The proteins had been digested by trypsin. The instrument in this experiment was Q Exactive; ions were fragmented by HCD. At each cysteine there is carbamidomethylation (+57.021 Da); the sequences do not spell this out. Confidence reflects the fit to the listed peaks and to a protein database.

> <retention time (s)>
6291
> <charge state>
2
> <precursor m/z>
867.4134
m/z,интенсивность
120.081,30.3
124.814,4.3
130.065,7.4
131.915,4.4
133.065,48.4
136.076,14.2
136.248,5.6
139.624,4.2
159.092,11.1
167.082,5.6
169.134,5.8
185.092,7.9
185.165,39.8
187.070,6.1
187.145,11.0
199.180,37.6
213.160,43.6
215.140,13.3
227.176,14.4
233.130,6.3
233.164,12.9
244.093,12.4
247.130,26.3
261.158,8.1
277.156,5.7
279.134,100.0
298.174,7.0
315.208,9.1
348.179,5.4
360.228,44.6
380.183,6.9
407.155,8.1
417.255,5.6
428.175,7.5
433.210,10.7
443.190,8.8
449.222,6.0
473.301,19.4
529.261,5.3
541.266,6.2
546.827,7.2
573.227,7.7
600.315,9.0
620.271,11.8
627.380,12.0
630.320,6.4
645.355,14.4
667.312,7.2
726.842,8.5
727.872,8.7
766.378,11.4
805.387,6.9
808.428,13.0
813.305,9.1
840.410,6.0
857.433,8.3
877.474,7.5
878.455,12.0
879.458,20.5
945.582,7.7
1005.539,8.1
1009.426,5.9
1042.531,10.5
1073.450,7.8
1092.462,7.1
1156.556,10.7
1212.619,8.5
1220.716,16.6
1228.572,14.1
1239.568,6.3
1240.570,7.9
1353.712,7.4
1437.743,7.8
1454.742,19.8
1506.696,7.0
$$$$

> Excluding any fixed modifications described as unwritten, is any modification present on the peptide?
None.

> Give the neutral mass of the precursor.
It is 1732.812 Da, since (m/z − 1.00728) × 2 gives that value.

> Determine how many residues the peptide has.
The peptide is 16 residues long.

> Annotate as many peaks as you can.
247.130: y_2+, 348.179: y_3+, 449.222: y_4+, 213.160: b_2+, 360.228: b_3+, 645.355: b_6+, 808.428: b_7+, 879.458: b_8+, 1042.531: b_9+, 1156.556: b_11+, 185.165: a_2+, 244.093: internal GGE, 407.155: internal GDYA, 433.210: internal FLGD, 120.081: immonium F, 136.076: immonium Y

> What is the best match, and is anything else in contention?
VIFLGDYAYGGETTID, probability 99%

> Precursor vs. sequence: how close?
The m/z should be 867.4171 in theory, so the error is -4.2 ppm.